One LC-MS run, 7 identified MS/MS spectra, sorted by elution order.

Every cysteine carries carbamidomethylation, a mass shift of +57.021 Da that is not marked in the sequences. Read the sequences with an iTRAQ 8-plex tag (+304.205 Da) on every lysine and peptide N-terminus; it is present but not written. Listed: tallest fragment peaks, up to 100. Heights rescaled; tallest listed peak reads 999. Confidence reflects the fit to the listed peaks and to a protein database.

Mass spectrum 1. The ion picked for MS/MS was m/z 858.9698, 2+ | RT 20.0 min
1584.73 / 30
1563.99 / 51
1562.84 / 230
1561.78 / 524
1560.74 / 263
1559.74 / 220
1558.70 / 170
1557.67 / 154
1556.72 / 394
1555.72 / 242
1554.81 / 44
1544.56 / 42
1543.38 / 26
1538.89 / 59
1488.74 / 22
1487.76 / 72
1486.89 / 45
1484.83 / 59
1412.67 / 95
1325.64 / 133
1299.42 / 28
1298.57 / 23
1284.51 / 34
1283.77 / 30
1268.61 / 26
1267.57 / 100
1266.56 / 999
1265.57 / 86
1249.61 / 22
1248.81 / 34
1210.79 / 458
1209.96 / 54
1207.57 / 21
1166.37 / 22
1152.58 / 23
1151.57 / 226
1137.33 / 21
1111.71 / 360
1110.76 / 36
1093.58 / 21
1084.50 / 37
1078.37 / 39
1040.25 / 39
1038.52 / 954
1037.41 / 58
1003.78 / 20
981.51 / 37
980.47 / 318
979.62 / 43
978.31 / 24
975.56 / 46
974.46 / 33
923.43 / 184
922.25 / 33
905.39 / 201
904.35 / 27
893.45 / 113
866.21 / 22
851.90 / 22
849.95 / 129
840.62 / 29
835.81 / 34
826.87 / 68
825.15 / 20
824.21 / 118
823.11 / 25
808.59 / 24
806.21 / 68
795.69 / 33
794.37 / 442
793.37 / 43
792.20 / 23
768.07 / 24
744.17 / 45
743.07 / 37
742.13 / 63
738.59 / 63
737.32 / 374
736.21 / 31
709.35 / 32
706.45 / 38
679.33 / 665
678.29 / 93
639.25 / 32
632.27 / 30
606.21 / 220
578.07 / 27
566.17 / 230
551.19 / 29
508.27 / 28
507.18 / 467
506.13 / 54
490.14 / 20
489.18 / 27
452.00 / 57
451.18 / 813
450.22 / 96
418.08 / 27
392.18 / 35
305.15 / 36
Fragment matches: y1+ +K 451.18, y2+ +D 566.17, y3+ +I 679.33, y4+ +D 794.37, y5+ +V 893.45, y6+ +S 980.47, y7+ +M 1111.71, y8+ +V 1210.79, y9+ +D 1325.64, b1+ +S 392.18, b2+ +D 507.18, b3+ +V 606.21, b4+ +M 737.32, b5+ +S 824.21, b6+ +V 923.43, b7+ +D 1038.52, b8+ +I 1151.57, b9+ +D 1266.56, y7-H2O+ 1093.58, b2-H2O+ 489.18, b6-H2O+ 905.39, a4+ 709.35, precursor-H2O++ 849.95, y1+ iso1 452.00, b2+ iso1 508.27, b5+ iso1 825.15, y6+ iso1 981.51, b8+ iso1 1152.58, b9+ iso1 1267.57
Call: SDVMSVDIDK - very strong

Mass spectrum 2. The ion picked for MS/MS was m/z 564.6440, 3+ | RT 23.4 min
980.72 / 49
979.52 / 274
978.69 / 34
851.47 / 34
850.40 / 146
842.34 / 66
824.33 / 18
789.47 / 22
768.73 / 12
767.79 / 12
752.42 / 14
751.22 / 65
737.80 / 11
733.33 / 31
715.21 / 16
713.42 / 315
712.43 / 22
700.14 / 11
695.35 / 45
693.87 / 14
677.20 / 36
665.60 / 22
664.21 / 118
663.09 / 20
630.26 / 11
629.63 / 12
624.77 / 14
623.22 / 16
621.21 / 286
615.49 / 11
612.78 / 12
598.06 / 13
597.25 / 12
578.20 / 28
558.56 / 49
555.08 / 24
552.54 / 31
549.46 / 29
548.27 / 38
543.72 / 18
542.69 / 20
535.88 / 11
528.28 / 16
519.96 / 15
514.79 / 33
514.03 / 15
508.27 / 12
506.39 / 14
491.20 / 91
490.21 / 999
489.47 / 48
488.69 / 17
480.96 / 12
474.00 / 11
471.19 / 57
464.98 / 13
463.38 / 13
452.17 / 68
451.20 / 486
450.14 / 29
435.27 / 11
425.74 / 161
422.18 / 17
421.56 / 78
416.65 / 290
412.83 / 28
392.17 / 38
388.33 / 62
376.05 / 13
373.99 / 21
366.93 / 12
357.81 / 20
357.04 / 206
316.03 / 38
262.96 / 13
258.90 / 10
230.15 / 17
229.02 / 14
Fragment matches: y1+ +K 451.20, y3+ +FD 713.42, y3++ 357.04, y4+ +E 842.34, y4++ 421.56, y5++ +V 471.19, y6++ +S 514.79, b3+ +EMV 664.21, b4+ +S 751.22, b5+ +V 850.40, b5++ 425.74, b6+ +E 979.52, b6++ 490.21, y3-H2O+ 695.35, b4-H2O+ 733.33, b5-H2O++ 416.65, y1+ iso1 452.17, b5+ iso1 851.47
Call: EMVSVEFDK - very strong

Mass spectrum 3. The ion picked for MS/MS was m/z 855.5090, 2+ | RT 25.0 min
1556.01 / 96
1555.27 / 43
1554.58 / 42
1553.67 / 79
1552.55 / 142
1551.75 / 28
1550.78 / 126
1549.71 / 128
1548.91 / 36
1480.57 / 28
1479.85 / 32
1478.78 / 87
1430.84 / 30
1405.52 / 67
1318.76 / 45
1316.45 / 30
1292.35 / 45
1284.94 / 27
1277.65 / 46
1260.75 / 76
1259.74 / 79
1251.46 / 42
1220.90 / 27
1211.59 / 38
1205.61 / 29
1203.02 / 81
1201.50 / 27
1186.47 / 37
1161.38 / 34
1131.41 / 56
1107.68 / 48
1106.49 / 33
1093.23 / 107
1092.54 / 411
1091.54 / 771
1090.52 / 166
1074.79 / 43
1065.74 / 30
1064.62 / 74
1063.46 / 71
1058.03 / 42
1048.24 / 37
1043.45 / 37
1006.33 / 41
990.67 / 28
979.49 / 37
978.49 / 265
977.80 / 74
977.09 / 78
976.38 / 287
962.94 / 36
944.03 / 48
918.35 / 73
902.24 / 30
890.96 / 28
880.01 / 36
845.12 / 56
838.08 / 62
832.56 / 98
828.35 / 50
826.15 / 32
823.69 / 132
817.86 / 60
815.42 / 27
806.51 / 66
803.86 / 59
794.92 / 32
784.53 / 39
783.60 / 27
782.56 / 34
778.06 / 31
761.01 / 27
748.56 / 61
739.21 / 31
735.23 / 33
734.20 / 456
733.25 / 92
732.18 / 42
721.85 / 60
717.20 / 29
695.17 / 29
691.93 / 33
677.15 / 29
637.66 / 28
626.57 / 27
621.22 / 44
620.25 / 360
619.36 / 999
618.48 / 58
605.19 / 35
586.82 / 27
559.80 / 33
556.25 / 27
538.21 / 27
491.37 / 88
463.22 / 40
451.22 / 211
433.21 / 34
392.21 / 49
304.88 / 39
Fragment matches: y1+ +K 451.22, y3+ +PA 619.36, y6+ +PFL 976.38, y7+ +N 1090.52, y9+ +VE 1318.76, b1+ +S 392.21, b2+ +V 491.37, b4+ +EN 734.20, b6+ +PF 978.49, b7+ +L 1091.54, b9+ +PA 1259.74, y1-H2O+ 433.21, b4-NH3+ 717.20, a2+ 463.22, b4+ iso1 735.23, b6+ iso1 979.49, b7+ iso1 1092.54, b9+ iso1 1260.75
Call: SVENPFLPAK - very strong

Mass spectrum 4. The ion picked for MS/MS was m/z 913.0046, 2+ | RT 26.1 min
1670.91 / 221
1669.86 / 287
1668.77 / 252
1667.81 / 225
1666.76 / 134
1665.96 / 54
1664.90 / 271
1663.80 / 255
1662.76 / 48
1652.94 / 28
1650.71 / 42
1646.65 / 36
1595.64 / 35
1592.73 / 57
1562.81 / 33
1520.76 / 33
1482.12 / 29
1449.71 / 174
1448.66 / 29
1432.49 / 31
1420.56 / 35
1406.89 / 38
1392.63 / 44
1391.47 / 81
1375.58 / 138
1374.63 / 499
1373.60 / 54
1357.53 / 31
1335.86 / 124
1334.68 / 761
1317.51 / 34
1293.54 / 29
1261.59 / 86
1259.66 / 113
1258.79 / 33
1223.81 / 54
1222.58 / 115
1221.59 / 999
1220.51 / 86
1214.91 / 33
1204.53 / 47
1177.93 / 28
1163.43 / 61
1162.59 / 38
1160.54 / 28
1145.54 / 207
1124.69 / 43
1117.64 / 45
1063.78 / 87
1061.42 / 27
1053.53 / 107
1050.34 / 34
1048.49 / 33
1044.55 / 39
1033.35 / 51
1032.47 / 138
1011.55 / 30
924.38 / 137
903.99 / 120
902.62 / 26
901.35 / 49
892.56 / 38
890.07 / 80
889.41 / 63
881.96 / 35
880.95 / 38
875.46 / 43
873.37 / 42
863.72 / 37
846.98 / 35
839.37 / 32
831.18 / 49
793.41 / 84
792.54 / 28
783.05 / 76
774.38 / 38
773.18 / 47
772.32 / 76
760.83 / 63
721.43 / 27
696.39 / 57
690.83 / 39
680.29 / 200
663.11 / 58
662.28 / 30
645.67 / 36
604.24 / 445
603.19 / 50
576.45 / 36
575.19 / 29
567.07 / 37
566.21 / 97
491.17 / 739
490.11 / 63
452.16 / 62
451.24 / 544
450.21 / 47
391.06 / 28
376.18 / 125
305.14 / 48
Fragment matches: y1+ +K 451.24, y2+ +D 566.21, y3+ +N 680.29, y4+ +L 793.41, y5+ +M 924.38, y6+ +E 1053.53, y8+ +PA 1221.59, y9+ +L 1334.68, y10+ +D 1449.71, b1+ +A 376.18, b2+ +D 491.17, b3+ +L 604.24, b5+ +PA 772.32, b6+ +E 901.35, b7+ +M 1032.47, b8+ +L 1145.54, b9+ +N 1259.66, b10+ +D 1374.63, y3-H2O+ 662.28, y8-NH3+ 1204.53, b10-NH3+ 1357.53, a3+ 576.45, precursor-H2O++ 903.99, y1+ iso1 452.16, y2+ iso1 567.07, b5+ iso1 773.18, b7+ iso1 1033.35, y8+ iso1 1222.58, y9+ iso1 1335.86, b10+ iso1 1375.58
Call: ADLPAEMLNDK - very strong

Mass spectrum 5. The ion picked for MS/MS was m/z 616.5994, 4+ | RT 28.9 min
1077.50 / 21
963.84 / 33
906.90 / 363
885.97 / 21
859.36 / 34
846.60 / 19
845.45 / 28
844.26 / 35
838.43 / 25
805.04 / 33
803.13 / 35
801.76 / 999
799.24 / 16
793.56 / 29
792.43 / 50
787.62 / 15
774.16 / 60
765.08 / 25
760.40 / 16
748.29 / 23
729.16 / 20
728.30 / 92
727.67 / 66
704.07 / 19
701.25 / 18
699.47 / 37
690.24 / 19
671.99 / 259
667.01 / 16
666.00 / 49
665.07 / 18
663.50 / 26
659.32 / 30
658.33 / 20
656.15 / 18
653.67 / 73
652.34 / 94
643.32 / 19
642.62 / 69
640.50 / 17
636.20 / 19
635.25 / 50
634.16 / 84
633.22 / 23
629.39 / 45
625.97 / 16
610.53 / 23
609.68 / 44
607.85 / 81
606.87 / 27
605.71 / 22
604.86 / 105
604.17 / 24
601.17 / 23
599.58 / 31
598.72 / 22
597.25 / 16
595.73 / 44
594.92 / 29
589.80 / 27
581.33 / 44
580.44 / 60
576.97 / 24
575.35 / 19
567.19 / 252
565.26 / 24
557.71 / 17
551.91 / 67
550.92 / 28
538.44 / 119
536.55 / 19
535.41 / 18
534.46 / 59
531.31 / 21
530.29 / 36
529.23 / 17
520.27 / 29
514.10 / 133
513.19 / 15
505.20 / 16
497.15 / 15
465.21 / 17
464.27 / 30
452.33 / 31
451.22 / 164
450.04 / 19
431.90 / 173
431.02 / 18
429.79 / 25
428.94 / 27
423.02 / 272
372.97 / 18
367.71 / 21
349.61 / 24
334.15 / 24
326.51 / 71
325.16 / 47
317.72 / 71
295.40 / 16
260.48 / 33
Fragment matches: y1+ +K 451.22, y2+ +S 538.44, y3+ +N 652.34, y5++ +PL 431.90, b10++ 728.30, b11++ +F 801.76, b13++ +PL 906.90, y8++ or y3-H2O+ 634.16, y1+ iso1 452.33
Call: ERGPIPIEEEFPLNSK - very strong

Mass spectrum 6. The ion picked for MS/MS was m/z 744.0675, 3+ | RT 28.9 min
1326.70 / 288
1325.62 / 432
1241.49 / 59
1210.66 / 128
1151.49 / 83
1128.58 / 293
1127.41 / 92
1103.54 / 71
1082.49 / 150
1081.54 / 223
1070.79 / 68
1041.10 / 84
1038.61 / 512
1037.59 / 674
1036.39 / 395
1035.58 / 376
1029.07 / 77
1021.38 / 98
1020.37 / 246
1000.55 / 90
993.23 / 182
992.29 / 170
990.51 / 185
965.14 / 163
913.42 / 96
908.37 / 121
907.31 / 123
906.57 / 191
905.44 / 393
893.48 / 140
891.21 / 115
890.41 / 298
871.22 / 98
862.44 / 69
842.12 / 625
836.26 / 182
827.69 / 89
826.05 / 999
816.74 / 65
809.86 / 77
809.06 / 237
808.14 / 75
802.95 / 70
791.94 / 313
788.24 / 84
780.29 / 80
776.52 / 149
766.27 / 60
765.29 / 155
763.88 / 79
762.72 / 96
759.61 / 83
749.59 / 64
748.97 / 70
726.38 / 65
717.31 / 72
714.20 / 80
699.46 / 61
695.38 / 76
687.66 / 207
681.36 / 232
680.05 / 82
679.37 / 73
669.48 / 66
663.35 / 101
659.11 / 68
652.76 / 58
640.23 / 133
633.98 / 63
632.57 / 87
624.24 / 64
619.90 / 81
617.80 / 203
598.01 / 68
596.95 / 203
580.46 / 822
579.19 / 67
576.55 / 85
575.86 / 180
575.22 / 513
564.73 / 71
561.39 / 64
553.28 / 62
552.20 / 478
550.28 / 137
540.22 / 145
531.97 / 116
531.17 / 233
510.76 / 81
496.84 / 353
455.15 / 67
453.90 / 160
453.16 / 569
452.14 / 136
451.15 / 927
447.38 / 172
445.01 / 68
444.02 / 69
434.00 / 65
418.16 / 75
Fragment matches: y1+ +K 451.15, y2+ +E 580.46, y3+ +V 679.37, y5+ +PE 905.44, y5++ 453.16, y6+ +D 1020.37, y6++ 510.76, y7+ +M 1151.49, y7++ 576.55, y8++ +S 619.90, y9++ +V 669.48, b5+ 780.29, b6+ +I 893.48, b7++ +V 496.84, b8++ +S 540.22, b9+ +M 1210.66, b10+ +D 1325.62, b10++ 663.35, b12++ +PE 776.52, b13++ +V 826.05, b14++ +E 890.41, b9-H2O++ 596.95, y1+ iso1 452.14, y5+ iso1 906.57, y6+ iso1 1021.38, b10+ iso1 1326.70
Call: GPGTYIVSMDPEVEK - very strong

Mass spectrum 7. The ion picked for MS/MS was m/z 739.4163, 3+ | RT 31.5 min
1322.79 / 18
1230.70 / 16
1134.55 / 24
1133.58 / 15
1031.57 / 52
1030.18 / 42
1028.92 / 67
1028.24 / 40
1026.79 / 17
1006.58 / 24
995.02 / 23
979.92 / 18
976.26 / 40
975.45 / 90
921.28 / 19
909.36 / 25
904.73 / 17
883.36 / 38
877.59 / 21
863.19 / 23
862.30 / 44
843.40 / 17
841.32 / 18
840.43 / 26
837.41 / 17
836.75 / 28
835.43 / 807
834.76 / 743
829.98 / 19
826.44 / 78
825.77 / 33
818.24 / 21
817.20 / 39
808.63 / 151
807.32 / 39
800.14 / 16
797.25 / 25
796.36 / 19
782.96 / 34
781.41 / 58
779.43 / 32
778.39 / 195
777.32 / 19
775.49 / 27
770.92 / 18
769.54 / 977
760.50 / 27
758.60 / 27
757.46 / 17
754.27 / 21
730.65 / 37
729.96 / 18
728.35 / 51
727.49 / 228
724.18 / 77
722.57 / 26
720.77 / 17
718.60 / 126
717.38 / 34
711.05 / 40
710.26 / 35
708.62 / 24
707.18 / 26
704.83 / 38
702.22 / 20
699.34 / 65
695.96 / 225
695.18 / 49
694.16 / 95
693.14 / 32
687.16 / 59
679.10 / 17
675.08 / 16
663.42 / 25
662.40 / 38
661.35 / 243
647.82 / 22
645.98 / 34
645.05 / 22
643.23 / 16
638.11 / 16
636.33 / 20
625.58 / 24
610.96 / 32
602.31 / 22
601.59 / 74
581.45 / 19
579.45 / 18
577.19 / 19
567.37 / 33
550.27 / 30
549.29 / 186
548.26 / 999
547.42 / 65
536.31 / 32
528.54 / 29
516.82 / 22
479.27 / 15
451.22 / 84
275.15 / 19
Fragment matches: y1+ +K 451.22, y2+ +P 548.26, y3+ +L 661.35, y4+ +F 808.63, b5+ 862.30, b6+ +I 975.45, b7++ +G 516.82, b8++ +T 567.37, b11++ +SST 704.83, b12++ +F 778.39, b13++ +L 835.43, b11-H2O++ 695.96, b12-H2O++ 769.54, y2+ iso1 549.29, y3+ iso1 662.40, b5+ iso1 863.19, b6+ iso1 976.26
Call: EEGEIIGTSSTFLPK - very strong

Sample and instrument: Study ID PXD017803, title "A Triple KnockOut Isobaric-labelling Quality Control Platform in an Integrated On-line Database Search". This sample is of Saccharomyces cerevisiae origin. The study presents a quality control platform for isobaric-tag (TMTpro) quantification built on a Triple Knock-Out yeast digest standard, in which knockout channels reveal ratio compression from ion interference. Labelled standard digests are acquired with different acquisition methods to compare interference and instrument performance. Proteins were subjected to digestion with trypsin. The fragmentation method was CID. Low-resolution MS/MS; allow 0.5 m/z on fragment masses.